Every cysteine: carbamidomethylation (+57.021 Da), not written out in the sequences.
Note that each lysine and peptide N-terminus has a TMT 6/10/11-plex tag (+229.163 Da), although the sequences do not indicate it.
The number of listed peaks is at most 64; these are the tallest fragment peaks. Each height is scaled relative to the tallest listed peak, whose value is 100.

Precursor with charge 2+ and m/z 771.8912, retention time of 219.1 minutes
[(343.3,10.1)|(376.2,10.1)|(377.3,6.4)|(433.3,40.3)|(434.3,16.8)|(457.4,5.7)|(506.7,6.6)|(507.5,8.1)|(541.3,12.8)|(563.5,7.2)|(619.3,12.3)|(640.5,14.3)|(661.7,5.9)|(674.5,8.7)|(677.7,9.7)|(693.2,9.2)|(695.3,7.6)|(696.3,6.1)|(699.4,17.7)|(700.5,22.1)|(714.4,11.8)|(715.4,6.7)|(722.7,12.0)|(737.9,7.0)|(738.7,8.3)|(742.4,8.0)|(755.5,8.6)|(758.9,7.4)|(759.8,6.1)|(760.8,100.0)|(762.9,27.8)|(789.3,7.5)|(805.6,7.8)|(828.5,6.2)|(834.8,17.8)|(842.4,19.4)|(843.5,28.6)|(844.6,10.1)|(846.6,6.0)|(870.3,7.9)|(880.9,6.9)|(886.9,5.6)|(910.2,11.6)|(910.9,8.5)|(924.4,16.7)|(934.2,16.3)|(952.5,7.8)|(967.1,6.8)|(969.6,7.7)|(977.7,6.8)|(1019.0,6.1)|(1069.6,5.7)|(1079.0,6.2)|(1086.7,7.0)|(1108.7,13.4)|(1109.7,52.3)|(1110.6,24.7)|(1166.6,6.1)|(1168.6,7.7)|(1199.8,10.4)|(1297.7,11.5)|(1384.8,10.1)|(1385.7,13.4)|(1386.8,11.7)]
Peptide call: FLEWFSEEAR - 0.75; or something unlisted - 0.25
Labelled peaks: 619.3 [b3] | 762.9 [parent-H2O(2+)] | 805.6 [b4] | 924.4 [y7] | 952.5 [b5] | 1166.6 [y9] | 1168.6 [b7] | 1297.7 [b8]

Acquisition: Sample: Rattus norvegicus. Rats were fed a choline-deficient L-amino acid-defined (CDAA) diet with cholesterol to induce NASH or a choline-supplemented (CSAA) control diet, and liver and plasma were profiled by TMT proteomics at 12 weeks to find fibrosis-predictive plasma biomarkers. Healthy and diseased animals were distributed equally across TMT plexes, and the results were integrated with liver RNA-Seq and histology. Liver homogenised, or plasma depleted of six abundant proteins; SDS denaturation, TCEP/iodoacetamide, acetone precipitation, trypsin/LysC digest, TMT labelling, high-pH reversed-phase fractionation into 8 fractions; nanoLC C18 75 cm, Orbitrap Fusion Lumos SPS-MS3. The digestion used trypsin. Acquisition details: instrument Orbitrap Fusion Lumos, fragmentation CID. MS2 resolution: low (0.5 m/z tolerance).